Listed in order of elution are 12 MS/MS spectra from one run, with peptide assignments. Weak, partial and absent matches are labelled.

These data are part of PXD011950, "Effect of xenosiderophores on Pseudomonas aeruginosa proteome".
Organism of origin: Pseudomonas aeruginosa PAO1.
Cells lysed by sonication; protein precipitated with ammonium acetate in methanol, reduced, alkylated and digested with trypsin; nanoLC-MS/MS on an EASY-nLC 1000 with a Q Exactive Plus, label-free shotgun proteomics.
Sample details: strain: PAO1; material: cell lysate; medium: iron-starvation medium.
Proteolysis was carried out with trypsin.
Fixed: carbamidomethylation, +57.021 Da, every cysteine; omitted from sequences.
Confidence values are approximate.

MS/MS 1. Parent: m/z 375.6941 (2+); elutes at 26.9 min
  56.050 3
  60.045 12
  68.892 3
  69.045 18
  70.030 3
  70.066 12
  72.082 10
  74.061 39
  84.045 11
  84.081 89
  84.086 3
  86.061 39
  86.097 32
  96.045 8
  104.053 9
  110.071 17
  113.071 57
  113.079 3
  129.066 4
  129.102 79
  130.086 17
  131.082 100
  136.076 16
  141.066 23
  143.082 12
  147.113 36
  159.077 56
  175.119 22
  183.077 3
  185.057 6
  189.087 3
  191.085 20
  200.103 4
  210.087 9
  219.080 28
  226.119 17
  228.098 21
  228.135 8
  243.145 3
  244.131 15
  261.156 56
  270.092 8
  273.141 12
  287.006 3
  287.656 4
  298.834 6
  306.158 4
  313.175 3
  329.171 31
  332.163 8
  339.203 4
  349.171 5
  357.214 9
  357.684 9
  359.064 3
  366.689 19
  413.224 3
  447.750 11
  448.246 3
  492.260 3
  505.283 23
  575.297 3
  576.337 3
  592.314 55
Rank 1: GTSMLNK (70%) / anything else (30%)
Ions assigned:
147.11: y1 +K
261.16: y2 +N
505.28: y4 +ML
592.31: y5 +S
159.08: b2 +GT
129.10: y1-H2O
130.09: y1-NH3
243.15: y2-H2O
244.13: y2-NH3
357.21: y3-NH3
287.66: y5-H2O^2+
141.07: b2-H2O
228.10: b3-H2O
131.08: a2
366.69: parent-H2O^2+
189.09: internal-TS
191.09: internal-SM-CO
219.08: internal-SM
228.14: internal-LN
332.16: internal-SML
60.05: S immonium
74.06: T immonium
84.08: K-NH3 immonium
86.10: L/I immonium
104.05: M immonium

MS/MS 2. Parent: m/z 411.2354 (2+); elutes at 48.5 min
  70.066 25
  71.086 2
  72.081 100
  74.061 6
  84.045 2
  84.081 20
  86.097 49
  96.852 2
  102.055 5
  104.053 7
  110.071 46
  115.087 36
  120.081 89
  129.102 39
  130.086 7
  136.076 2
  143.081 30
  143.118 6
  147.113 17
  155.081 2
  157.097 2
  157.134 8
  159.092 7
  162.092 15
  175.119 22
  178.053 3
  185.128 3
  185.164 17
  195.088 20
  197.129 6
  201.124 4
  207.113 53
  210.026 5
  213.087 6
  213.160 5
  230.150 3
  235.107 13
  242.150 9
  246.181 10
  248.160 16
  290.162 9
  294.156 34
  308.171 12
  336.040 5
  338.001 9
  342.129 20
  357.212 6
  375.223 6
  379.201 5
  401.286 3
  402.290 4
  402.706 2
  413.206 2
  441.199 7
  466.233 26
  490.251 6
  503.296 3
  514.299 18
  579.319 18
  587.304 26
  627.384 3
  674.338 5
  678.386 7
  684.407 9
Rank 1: AAVISMTK isolated at M+1 (90%)
Chemical formula: C35H65N9O11S
Matched intensity: 42%
Cleavages seen: 6 of 7
Ions assigned:
147.11: y1 +K
248.16: y2 +T
379.20: y3 +M
466.23: y4 +S
579.32: y5 +I
290.16: y5^2+
678.39: y6 +V
143.08: b2 +AA
242.15: b3 +V
129.10: y1-H2O
130.09: y1-NH3
230.15: y2-H2O
115.09: a2
72.08: V immonium
74.06: T immonium
84.08: K-NH3 immonium
86.10: L/I immonium
104.05: M immonium
Probably mixed in: FSPDEVK (2+), giving b2 235.11, y2 246.18, y3 375.22, y4 490.25, y5 587.30, y6 674.34

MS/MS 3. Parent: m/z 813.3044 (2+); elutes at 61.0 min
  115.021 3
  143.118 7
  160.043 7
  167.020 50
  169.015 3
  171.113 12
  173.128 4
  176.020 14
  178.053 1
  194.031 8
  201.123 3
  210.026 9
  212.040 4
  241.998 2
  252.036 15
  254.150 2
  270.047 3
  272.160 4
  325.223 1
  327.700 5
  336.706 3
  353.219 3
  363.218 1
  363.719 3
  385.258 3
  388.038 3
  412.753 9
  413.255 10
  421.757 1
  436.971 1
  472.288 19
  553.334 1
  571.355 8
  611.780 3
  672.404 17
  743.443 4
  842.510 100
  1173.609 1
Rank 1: none found

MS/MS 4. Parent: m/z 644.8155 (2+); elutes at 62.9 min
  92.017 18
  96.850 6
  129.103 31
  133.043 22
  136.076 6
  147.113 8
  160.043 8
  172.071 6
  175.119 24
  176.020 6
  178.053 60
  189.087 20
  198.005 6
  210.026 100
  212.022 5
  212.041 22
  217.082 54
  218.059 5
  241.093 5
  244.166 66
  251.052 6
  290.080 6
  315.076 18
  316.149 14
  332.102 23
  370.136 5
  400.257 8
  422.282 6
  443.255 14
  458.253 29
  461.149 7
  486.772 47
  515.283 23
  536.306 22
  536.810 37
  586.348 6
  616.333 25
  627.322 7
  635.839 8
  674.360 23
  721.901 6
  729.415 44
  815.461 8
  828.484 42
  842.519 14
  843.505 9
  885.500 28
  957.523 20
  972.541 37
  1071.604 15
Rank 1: unassigned
A peptide near this m/z would explain some peaks: SEVSGGGKKPWR (2+), giving y1 175.12, b2 217.08, b3 316.15, y3 458.25, y4 586.35, y7 828.48, y8 885.50, y9 972.54, y10 1071.60

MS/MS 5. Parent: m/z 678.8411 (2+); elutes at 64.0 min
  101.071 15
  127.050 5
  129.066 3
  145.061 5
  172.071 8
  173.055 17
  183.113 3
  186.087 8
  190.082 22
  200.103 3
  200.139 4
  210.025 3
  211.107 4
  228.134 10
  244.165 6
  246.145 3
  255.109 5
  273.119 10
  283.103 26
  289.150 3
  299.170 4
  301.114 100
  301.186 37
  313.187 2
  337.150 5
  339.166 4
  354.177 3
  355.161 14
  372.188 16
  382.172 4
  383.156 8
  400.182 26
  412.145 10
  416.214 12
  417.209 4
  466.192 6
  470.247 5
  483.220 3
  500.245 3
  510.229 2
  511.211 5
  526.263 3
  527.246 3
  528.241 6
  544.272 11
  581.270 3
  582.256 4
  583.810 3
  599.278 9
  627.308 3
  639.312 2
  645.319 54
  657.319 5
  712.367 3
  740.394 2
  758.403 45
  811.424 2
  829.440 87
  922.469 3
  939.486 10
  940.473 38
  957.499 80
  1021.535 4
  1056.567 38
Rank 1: no reliable match

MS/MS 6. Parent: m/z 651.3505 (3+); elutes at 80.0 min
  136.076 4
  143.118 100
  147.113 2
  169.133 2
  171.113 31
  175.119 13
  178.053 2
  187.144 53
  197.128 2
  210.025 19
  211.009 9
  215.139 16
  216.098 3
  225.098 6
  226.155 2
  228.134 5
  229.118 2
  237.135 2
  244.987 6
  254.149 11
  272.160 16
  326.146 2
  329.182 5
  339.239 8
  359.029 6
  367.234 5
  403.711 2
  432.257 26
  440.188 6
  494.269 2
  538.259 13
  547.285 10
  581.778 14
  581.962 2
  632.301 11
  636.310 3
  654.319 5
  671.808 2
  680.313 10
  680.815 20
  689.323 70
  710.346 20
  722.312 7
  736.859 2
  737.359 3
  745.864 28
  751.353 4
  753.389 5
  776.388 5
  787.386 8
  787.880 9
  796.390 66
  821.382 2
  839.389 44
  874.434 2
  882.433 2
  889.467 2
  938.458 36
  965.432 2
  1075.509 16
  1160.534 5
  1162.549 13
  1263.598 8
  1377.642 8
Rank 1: no reliable match

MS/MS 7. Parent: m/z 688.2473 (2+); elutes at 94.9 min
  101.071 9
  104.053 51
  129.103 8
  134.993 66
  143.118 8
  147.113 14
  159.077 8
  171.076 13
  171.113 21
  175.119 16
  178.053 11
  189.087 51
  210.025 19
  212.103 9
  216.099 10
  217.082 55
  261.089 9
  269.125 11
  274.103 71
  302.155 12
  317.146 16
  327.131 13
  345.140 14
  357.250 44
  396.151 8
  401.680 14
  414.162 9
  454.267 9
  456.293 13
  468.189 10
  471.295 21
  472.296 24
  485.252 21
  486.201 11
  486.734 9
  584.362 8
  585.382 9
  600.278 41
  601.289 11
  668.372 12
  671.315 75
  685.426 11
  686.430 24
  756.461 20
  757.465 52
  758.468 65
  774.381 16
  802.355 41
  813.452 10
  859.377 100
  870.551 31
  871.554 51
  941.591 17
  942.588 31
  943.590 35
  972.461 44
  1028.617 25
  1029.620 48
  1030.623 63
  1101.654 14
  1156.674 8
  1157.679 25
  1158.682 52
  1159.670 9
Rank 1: unknown

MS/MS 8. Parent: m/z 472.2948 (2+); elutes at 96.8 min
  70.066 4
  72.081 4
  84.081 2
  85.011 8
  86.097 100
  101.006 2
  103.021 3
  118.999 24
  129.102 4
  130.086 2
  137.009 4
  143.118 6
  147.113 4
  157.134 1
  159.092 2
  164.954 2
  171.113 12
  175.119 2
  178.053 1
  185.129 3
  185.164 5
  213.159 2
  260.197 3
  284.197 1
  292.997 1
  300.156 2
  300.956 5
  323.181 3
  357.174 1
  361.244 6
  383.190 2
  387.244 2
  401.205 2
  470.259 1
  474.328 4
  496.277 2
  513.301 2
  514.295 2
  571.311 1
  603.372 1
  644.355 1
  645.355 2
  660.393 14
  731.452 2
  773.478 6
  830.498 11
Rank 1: IGITEGLLK (70%) / IIGTEGLLK (5%) / anything else (25%)
These differ by one swap of neighbours.
Ions assigned, assuming the first:
147.11: y1 +K
260.20: y2 +L
660.39: y6
773.48: y7 +I
387.24: y7^2+
830.50: y8 +G
171.11: b2 +IG
284.20: b3 +I
571.31: b6 +TEG
129.10: y1-H2O
130.09: y1-NH3
496.28: b5-H2O
143.12: a2
300.16: internal-EGL
401.21: internal-GITE
84.08: K-NH3 immonium
86.10: L/I immonium

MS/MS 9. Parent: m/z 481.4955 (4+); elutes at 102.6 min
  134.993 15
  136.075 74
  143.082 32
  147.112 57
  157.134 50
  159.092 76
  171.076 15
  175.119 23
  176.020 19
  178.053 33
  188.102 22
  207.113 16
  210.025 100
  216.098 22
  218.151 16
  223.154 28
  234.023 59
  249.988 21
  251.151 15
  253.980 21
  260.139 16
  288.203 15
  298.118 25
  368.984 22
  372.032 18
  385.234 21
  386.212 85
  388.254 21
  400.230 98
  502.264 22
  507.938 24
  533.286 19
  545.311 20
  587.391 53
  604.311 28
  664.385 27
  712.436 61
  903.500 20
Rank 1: NTWADKAAYDEAAKGLAK (90%)
Chemical formula: C85H131N23O28
Matched intensity: 33%
Cleavages seen: 8 of 17
Protein match: Phosphoenolpyruvate carboxykinase (ATP) (pckA, Q9HTZ7)
Ions assigned:
147.11: y1 +K
218.15: y2 +A
388.25: y4 +GL
587.39: y6 +AK
533.29: y10^2+
604.31: y12^2+ +AA
507.94: y15^3+ +ADK
216.10: b2 +NT
385.23: y8-H2O^2+
188.10: a2
136.08: Y immonium
159.09: W immonium

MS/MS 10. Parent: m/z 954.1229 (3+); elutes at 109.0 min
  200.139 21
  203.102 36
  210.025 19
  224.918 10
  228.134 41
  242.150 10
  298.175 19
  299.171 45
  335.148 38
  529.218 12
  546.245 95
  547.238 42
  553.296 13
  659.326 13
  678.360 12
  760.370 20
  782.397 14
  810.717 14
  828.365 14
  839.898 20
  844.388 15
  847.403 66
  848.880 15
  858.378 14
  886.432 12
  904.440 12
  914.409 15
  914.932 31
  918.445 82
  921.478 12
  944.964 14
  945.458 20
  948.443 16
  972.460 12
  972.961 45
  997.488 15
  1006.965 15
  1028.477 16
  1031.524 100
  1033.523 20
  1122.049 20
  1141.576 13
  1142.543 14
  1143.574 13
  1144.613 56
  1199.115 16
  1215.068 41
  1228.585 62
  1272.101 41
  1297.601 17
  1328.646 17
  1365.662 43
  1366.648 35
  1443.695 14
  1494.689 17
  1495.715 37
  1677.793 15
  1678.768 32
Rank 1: unassigned
A peptide near this m/z would explain some peaks: TTLNGEGLQHEDGHSHLLASTIPNCR (3+), giving b2 203.10, y2 335.15, y4 546.25, y5 659.33, y7 847.40, y8 918.45, y9 1031.52, y10 1144.61

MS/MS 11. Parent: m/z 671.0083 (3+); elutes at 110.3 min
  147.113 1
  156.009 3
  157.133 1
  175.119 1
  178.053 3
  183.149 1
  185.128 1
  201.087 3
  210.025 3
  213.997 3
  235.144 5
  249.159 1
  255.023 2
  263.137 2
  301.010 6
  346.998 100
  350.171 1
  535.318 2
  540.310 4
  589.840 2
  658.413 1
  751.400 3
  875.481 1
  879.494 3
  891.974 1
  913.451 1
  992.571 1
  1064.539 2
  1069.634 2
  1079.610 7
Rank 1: no peptide assigned

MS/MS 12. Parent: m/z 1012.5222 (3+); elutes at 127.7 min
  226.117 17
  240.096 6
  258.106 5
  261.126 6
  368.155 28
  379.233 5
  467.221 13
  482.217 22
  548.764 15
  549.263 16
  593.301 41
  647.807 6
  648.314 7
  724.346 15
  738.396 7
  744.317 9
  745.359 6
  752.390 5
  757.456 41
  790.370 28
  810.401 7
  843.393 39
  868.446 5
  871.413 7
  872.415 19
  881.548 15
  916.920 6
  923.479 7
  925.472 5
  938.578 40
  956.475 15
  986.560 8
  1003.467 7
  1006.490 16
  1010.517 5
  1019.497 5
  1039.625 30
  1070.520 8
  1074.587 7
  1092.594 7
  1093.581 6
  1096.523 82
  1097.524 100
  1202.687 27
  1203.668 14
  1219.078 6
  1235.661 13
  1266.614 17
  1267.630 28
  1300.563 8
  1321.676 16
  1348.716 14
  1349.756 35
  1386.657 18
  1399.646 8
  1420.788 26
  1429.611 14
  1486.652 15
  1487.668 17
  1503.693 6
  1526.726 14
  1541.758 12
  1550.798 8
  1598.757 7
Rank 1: no confident match